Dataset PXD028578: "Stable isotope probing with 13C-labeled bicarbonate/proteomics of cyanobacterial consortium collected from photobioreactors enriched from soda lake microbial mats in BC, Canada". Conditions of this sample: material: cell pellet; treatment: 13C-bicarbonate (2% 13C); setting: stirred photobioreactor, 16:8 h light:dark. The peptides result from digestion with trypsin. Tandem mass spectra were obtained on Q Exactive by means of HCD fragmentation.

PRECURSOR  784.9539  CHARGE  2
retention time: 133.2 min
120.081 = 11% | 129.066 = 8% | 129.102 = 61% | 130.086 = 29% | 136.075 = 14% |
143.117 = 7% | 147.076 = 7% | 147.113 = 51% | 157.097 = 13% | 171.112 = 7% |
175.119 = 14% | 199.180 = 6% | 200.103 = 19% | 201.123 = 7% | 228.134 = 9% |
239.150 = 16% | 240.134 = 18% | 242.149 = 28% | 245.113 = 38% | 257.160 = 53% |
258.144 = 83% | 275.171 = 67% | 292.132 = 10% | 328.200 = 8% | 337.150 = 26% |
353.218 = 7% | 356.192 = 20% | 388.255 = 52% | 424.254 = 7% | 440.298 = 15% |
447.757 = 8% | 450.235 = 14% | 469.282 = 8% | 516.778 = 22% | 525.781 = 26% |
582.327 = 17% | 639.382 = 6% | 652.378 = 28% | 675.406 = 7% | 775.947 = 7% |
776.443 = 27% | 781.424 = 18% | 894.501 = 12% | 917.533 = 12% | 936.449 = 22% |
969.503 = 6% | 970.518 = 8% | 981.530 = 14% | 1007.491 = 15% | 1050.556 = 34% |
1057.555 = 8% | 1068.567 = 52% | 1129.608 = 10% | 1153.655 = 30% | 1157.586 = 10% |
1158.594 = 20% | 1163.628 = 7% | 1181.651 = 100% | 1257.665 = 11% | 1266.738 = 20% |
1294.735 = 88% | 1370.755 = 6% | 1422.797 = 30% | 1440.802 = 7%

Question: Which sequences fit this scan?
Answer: VAIRPDEISSIIQK 0.99

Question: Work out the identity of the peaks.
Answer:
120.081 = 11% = ? | 129.066 = 8% = ? | 129.102 = 61% = y1-H2O | 130.086 = 29% = y1-NH3 | 136.075 = 14% = ? |
143.117 = 7% = a2 | 147.076 = 7% = ? | 147.113 = 51% = y1 | 157.097 = 13% = ? | 171.112 = 7% = b2 |
175.119 = 14% = ? | 199.180 = 6% = ? | 200.103 = 19% = ? | 201.123 = 7% = internal-IS | 228.134 = 9% = ? |
239.150 = 16% = ? | 240.134 = 18% = ? | 242.149 = 28% = internal-IQ | 245.113 = 38% = ? | 257.160 = 53% = y2-H2O |
258.144 = 83% = y2-NH3 | 275.171 = 67% = y2 | 292.132 = 10% = ? | 328.200 = 8% = ? | 337.150 = 26% = ? |
353.218 = 7% = ? | 356.192 = 20% = ? | 388.255 = 52% = y3 | 424.254 = 7% = ? | 440.298 = 15% = b4 |
447.757 = 8% = b8^2 | 450.235 = 14% = ? | 469.282 = 8% = ? | 516.778 = 22% = y9^2 | 525.781 = 26% = b10-H2O^2 |
582.327 = 17% = b11-H2O^2 | 639.382 = 6% = ? | 652.378 = 28% = b6 | 675.406 = 7% = y6 | 775.947 = 7% = precursor-H2O^2 |
776.443 = 27% = precursor-NH3^2 | 781.424 = 18% = b7 | 894.501 = 12% = b8 | 917.533 = 12% = y8 | 936.449 = 22% = ? |
969.503 = 6% = ? | 970.518 = 8% = ? | 981.530 = 14% = b9 | 1007.491 = 15% = ? | 1050.556 = 34% = b10-H2O |
1057.555 = 8% = ? | 1068.567 = 52% = b10 | 1129.608 = 10% = y10 | 1153.655 = 30% = a11 | 1157.586 = 10% = ? |
1158.594 = 20% = ? | 1163.628 = 7% = b11-H2O | 1181.651 = 100% = b11 | 1257.665 = 11% = ? | 1266.738 = 20% = a12 |
1294.735 = 88% = b12 | 1370.755 = 6% = ? | 1422.797 = 30% = b13 | 1440.802 = 7% = ?

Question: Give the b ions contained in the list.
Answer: b2, b4, b6, b7, b8, b9, b10, b11, b12 and b13.

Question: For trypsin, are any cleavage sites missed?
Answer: It has none.

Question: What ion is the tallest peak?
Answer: At m/z 1181.651 the ion is b11, which denotes the first 11 residues (VAIRPDEISSI), charge 1+.

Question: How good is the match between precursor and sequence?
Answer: Calc. m/z 784.9540, error -0.1 ppm.